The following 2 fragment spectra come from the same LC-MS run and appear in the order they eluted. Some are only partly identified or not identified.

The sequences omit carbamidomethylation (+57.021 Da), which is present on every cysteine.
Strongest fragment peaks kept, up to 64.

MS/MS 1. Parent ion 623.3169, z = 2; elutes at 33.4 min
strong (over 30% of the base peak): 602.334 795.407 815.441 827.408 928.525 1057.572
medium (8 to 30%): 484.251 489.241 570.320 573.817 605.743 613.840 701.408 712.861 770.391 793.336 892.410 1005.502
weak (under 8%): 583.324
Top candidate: unknown
Precursor neutral mass: 1244.619 Da

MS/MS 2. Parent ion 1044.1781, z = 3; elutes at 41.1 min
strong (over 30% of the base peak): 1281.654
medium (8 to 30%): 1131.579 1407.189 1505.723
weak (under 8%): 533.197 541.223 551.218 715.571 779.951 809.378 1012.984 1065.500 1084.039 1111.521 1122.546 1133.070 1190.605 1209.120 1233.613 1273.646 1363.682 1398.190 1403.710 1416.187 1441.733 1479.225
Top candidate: unassigned
Precursor neutral mass: 3129.512 Da

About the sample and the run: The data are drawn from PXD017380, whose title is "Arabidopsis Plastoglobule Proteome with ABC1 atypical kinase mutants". Sample: Arabidopsis thaliana. Sample details: strain: Col-0; time: 2.5 weeks growth; medium: soil, 16 hour photoperiod. Protein cleavage by trypsin. These spectra were measured on Q Exactive.